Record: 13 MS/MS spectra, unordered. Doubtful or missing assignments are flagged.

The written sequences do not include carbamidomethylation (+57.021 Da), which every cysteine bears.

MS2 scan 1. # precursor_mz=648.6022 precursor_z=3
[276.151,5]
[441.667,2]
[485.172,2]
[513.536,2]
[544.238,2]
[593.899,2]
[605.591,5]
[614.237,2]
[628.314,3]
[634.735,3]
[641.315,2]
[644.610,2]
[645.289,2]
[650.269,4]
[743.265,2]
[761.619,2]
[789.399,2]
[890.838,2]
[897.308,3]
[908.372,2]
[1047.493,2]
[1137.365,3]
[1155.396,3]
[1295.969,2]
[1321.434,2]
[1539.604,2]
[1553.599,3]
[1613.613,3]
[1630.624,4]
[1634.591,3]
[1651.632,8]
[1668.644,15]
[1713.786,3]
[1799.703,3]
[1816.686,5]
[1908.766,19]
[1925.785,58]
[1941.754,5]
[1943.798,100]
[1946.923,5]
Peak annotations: 276.151 -> y2 +EK, 789.399 -> y6, 1047.493 -> y8 +EE, 1630.624 -> y13, 605.591 -> y15+++ +AI, 897.308 -> b8, 1155.396 -> b10 +EE, 1553.599 -> b13 +LER, 1668.644 -> b14 +D, 1613.613 -> y13-NH3, 1137.365 -> b10-H2O, 1651.632 -> b14-NH3, 890.838 -> b15-NH3++, 1943.798 -> precursor
Shortlist:
* EAINQGMDEELERDEK + a calcium ion in place of two protons (+37.947 Da) (site open), 30%

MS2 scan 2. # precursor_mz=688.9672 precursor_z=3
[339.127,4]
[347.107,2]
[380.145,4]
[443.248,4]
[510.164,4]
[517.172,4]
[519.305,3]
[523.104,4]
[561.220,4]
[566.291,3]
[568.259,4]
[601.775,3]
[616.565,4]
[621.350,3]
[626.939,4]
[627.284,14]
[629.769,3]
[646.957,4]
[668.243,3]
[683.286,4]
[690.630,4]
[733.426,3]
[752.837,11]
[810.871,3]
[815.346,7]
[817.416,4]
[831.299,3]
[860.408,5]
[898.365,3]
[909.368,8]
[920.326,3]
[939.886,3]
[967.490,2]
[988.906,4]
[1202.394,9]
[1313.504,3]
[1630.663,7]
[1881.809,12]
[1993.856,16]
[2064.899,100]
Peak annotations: 733.426 -> y7, 752.837 -> y14++, 1993.856 -> y18, 347.107 -> b3 +ADC, 988.906 -> y18-NH3++, 683.286 -> precursor-NH3+++, 2064.899 -> precursor
Shortlist:
* ADCTITMADSDLLALMTGK, carrying a calcium ion in place of two protons (+37.947 Da) at an undetermined site, 35%

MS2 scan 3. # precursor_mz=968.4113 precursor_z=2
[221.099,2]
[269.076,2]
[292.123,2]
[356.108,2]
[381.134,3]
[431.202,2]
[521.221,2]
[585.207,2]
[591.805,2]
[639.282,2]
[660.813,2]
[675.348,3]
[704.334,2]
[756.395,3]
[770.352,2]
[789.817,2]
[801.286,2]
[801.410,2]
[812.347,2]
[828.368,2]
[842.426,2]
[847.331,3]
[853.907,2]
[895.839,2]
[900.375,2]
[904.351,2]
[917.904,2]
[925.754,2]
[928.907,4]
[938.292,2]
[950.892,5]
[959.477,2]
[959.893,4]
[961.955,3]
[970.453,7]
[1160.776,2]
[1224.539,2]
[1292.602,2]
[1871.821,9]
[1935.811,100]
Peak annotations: -
Shortlist: no peptide assigned

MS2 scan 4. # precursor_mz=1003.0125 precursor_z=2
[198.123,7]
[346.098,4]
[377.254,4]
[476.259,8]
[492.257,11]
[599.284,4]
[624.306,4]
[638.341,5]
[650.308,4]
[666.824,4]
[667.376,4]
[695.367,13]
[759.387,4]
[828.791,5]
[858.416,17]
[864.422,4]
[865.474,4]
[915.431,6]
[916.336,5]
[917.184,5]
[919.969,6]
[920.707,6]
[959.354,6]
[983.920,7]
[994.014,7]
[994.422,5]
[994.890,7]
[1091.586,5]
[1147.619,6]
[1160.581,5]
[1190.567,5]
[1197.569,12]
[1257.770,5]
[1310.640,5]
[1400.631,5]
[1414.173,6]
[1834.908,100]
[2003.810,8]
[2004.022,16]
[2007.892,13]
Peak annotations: 492.257 -> y4, 858.416 -> y8, 915.431 -> y9 +G, 1197.569 -> y12 +GPQ, 599.284 -> y12++, 1310.640 -> y13 +I, 1834.908 -> y19, 695.367 -> b8, 865.474 -> b10 +IG, 1147.619 -> b13 +PQG, 667.376 -> a8, 994.014 -> precursor-H2O++
Shortlist:
* GLPGALGEIGPQGPPGDP[Oxidation]GFR, 20%
* GLPGALGEIGPQGPP[Oxidation]GDPGFR, 15%

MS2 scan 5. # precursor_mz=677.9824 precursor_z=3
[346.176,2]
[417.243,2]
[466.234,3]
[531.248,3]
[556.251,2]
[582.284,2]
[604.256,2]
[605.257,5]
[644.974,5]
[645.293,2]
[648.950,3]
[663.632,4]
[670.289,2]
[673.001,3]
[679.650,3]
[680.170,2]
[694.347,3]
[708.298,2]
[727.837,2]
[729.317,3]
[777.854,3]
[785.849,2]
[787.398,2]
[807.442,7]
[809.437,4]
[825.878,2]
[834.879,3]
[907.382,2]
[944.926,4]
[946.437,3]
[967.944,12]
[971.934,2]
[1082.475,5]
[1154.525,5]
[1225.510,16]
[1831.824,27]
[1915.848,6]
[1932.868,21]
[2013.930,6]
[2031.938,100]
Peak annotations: 466.234 -> y3 +QYR, 694.347 -> y5 +LD, 807.442 -> y6 +I, 727.837 -> y11++, 834.879 -> y13++ +VD, 1831.824 -> y14 +Y, 1932.868 -> y15 +T, 1225.510 -> b10, 645.293 -> y10-H2O++, 825.878 -> y13-H2O++, 1915.848 -> y15-NH3, 346.176 -> b3-H2O, 2031.938 -> precursor
Shortlist:
* VTYVDFLAYDILDQYR with a calcium ion in place of two protons (+37.947 Da); the site is not settled, 40%

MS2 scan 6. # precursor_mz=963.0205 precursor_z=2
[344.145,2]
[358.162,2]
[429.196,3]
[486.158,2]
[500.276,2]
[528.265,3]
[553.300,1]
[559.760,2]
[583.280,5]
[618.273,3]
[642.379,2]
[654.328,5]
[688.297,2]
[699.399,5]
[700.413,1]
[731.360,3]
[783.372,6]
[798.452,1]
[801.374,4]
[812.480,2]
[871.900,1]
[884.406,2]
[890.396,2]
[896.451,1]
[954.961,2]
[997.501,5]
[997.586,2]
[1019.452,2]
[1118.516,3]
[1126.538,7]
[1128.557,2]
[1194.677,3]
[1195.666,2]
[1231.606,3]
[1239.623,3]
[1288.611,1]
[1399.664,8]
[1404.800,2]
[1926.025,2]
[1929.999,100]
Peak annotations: 1194.677 -> y11, 1404.800 -> y13 +PI, 358.162 -> b3 +LEN[Deamidated], 618.273 -> b5 +YP, 731.360 -> b6 +I
Shortlist:
* LEN[Deamidated]YPIPELGPNDVLLK, 50%

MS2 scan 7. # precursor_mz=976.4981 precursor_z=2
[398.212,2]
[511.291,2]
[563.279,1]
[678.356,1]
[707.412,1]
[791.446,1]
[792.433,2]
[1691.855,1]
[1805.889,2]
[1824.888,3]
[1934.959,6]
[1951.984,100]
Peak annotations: 398.212 -> y3 +HNK, 511.291 -> y4 +L, 707.412 -> y6 +PV, 678.356 -> b6, 791.446 -> b7 +I, 1691.855 -> b15, 1805.889 -> b16 +N, 1951.984 -> precursor
Shortlist:
* GELIQHISSEEPVLHNK and a sodium ion in place of a proton (+21.982 Da), position not fixed by the fragments, 40%

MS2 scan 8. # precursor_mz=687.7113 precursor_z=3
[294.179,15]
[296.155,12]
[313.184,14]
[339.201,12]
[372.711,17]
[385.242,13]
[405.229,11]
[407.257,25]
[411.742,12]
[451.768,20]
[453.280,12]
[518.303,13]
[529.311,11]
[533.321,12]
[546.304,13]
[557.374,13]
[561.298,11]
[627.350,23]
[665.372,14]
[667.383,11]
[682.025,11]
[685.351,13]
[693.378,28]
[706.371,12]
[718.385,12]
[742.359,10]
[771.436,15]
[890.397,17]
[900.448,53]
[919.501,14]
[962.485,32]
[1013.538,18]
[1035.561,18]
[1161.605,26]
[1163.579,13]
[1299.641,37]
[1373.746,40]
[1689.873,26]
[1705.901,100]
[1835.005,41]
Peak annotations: 294.179 -> y2 +FK, 407.257 -> y3 +L, 685.351 -> y5 +YN[Deamidated], 900.448 -> y7 +TN, 1013.538 -> y8 +L, 1705.901 -> y14, 453.280 -> b4, 339.201 -> b3-NH3, 682.025 -> precursor-NH3+++, 546.304 -> int. PPTHL
Shortlist:
* NLKPPTHLFLTNYN[Deamidated]LFK, 85%
Modified residues: deamidation on N14
Intensity explained: 33%
Residues whose order the peaks leave open: N1-K3, P5-F9, T11-N12, Y13-N14, F16-K17

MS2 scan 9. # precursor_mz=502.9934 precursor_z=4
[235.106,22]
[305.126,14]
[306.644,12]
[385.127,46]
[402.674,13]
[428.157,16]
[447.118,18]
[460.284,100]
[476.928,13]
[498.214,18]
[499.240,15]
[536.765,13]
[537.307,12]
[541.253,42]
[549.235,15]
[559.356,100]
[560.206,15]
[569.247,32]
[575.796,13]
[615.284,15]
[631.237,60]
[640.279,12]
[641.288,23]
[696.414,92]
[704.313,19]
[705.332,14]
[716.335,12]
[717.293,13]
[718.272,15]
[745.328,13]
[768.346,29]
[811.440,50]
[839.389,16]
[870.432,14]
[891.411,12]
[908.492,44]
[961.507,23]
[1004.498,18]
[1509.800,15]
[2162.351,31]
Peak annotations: 460.284 -> y4, 559.356 -> y5 +V, 696.414 -> y6 +H, 811.440 -> y7 +N[Deamidated], 908.492 -> y8 +P, 476.928 -> y13+++, 717.293 -> b13-NH3++, 235.106 -> a2, 385.127 -> int. SCH, 498.214 -> int. SCHL
Shortlist:
* DFASCHLAQAPN[Deamidated]HVVVSR, 90%
Modified residues: deamidation on N12
Intensity explained: 47%
Residues whose order the peaks leave open: D1-C5, H6-A10, V15-R18

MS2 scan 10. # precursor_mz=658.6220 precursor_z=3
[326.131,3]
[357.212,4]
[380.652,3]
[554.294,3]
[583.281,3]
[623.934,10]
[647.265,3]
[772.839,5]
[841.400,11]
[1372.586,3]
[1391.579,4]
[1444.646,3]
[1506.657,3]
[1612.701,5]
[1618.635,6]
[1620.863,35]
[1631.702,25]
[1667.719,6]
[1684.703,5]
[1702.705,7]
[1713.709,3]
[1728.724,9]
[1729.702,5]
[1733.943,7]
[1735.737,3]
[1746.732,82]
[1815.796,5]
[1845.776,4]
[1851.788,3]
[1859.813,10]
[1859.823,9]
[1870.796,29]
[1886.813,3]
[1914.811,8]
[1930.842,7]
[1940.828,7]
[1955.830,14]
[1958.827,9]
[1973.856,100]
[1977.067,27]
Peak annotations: 772.839 -> y13++, 1631.702 -> y14 +S, 1746.732 -> y15 +D, 1859.813 -> y16 +L, 1391.579 -> b13, 1667.719 -> b15 +IY, 1728.724 -> y15-H2O, 1729.702 -> y15-NH3, 326.131 -> b3-NH3, 1973.856 -> precursor
Shortlist:
* NLDSTTVAVHGEEIYCK with a calcium ion in place of two protons (+37.947 Da); the site is not settled, 40%

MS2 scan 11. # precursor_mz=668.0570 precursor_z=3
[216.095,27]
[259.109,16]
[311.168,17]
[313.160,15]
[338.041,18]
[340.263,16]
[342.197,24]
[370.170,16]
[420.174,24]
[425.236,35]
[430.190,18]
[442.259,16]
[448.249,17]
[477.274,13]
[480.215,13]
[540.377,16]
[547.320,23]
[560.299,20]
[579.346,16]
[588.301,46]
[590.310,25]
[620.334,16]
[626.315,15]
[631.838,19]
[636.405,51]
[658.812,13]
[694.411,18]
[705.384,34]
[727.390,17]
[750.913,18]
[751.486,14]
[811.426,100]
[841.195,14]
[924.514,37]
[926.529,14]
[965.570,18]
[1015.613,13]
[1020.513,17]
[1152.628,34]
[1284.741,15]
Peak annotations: 448.249 -> y3 +VW[Oxidation]K, 547.320 -> y4 +V, 811.426 -> y6 +TY, 924.514 -> y7 +L, 1152.628 -> y9 +DI, 340.263 -> b3 +III, 540.377 -> b5 +VT, 751.486 -> b7 +NP, 965.570 -> b9 +VD, 636.405 -> b6-H2O, 311.168 -> int. NPV, 425.236 -> int. PVDI, 477.274 -> int. LTYV
Shortlist:
* IIIVTNPVDILTYVVW[Oxidation]K, 70%

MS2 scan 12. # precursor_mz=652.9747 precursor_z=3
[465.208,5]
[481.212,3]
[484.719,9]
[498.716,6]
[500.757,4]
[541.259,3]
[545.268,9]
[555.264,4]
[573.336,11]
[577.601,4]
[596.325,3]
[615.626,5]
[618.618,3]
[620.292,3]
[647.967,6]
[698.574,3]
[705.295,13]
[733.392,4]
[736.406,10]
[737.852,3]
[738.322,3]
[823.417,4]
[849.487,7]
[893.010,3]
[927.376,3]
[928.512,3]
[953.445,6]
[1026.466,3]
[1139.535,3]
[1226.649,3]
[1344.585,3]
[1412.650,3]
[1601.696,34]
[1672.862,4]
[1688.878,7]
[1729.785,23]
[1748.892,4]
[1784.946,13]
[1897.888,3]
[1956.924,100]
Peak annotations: 545.268 -> y5, 705.295 -> y6 +C, 1344.585 -> y11, 1601.696 -> y13 +QE, 1729.785 -> y14 +K, 1139.535 -> b9, 1412.650 -> b11 +LC
Shortlist:
* NLKQEDFELLCPDGTR and a sodium ion in place of a proton (+21.982 Da), position not fixed by the fragments, 40%

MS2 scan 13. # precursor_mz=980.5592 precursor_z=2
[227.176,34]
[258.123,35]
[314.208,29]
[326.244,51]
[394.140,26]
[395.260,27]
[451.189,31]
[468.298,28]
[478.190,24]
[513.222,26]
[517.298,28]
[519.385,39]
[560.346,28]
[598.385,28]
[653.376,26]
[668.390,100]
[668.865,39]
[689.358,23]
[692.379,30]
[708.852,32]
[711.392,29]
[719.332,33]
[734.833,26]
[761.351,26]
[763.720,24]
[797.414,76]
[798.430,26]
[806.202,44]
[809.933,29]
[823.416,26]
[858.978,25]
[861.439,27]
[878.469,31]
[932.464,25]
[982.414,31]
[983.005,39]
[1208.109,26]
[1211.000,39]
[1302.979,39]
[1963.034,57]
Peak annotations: -
Shortlist: not identified

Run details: Origin (species): Mus musculus. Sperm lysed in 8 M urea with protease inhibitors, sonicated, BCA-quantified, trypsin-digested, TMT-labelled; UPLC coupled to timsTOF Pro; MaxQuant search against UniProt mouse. Digested with trypsin. The mass spectrometer was timsTOF Pro. Processing: isotope clusters collapsed and converted to charge 1; other peaks left as measured.